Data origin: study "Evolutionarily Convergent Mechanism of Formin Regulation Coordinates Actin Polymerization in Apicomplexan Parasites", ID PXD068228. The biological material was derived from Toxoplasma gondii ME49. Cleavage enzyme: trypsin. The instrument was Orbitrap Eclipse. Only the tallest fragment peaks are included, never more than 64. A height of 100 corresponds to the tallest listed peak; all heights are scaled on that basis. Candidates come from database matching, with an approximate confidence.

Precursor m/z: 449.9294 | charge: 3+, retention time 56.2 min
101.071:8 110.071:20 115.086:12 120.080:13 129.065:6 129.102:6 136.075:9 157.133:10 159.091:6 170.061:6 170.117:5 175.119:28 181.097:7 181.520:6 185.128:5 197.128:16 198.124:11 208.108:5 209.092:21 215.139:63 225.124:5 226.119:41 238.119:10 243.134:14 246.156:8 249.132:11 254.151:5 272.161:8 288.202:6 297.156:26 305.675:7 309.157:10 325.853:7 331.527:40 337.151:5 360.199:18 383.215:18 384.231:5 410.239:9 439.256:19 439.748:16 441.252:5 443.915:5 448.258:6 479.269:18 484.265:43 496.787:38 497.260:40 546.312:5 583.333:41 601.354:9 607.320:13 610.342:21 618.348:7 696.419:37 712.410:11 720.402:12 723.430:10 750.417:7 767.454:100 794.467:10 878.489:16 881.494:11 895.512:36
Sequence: EILPQALVTHAR
Estimated confidence: 99%
Elemental formula: C60H102N18O17 | Calculated mass: 1346.7670 Da | Precursor error: -0.5 ppm | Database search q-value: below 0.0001 | Source protein: G-patch domain-containing protein (TGME49_233080, A0A125YSI1) | Location: 1203-1214 | Protein's organism: Toxoplasma gondii | Measured neutral mass: 1346.766 Da
Ion assignments:
101.071 → immonium Q
110.071 → immonium H
157.133 → internal AL-CO
175.119 → y1
185.128 → internal AL
215.139 → a2
225.124 → b2-H2O
243.134 → b2
246.156 → y2
297.156 → internal PQA
331.527 → y9(3+)
383.215 → y3
384.231 → y7(2+)
410.239 → internal LPQA
439.256 → y8-H2O(2+)
439.748 → y8-NH3(2+)
448.258 → y8(2+)
484.265 → y4
496.787 → y9(2+)
583.333 → y5
601.354 → y11-NH3(2+)
696.419 → y6
767.454 → y7
878.489 → y8-NH3
895.512 → y8
Further peaks fit a co-eluting peptide: QPGALSALLHANR/3 at m/z 449.92, with b2 226.119, y3 360.199, y4 497.260, y5 610.342, y6 723.430, y7 794.467, y8 881.494